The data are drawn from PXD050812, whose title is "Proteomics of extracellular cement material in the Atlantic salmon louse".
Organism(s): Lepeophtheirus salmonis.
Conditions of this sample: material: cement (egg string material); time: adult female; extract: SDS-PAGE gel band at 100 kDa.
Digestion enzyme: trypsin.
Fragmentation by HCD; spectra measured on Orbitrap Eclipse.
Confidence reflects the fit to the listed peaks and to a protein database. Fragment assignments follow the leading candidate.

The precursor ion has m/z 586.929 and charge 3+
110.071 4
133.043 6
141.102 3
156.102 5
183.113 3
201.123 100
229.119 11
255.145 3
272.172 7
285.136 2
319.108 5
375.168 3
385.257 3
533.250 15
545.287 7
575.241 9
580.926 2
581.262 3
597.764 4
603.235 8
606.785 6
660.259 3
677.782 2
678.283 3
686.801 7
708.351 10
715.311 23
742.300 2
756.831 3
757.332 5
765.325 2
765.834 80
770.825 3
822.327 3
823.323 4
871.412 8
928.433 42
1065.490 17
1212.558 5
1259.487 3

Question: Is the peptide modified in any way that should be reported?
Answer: Yes, the peptide is modified: carbamidomethylation on C5 and carbamidomethylation on C11.

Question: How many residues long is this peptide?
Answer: 14 residues in total.

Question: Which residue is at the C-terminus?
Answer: R (arginine).

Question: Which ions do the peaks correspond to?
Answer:
110.071  immonium H
133.043  immonium C(cam)
201.123  a2
229.119  b2
255.145  y2-NH3
272.172  y2
285.136  int(FH)
319.108  int(TGC[Carbamidomethyl])
385.257  y3
533.250  y8++
545.287  y4
580.926  precursor-H2O+++
581.262  precursor-H2O+++ iso1
606.785  y9++
678.283  y10-NH3++
686.801  y10++
708.351  y5
715.311  y11++
756.831  y12-H2O++
757.332  y12-H2O++ iso1
765.834  y12++
871.412  y6
928.433  y7
1065.490  y8
1212.558  y9

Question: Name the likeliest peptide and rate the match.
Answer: DITGC[Carbamidomethyl]FHGYYC[Carbamidomethyl]LPR
Match probability: 0.99

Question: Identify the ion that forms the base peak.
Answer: The peak at m/z 201.123 belongs to a2, i.e. the first 2 residues (DI), charge 1+, minus CO.